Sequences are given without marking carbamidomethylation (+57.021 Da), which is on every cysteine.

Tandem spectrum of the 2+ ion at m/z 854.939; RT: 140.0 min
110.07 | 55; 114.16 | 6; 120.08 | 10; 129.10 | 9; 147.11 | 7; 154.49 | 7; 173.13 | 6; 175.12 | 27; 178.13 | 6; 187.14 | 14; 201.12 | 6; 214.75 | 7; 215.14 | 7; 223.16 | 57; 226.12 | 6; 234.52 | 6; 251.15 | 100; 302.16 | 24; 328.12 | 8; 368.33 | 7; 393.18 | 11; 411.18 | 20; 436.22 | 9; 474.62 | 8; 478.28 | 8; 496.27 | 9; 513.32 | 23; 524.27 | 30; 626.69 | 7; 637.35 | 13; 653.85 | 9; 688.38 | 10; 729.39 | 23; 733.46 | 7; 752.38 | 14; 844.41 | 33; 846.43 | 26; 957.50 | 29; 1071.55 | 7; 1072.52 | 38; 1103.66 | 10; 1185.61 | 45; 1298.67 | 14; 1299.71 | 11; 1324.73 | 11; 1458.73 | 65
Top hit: HLCLLDIDSEPVAAR
How sure: 0.99
Protein match: Pyruvate kinase PKLR (PKLR, P30613)
Location: 72-86
Annotated peaks:
175.12 → y1
513.32 → y5
729.39 → y7
844.41 → y8
957.50 → y9
1072.52 → y10
1185.61 → y11
1458.73 → y13
251.15 → b2
411.18 → b3
524.27 → b4
637.35 → b5
752.38 → b6
393.18 → b3-H2O
223.16 → a2
496.27 → a4
846.43 → p-NH3 2+
110.07 → imm(H)

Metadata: The material is from Homo sapiens. The sample: method: Q Exactive, LC-MS/MS. Fragmentation was done with HCD.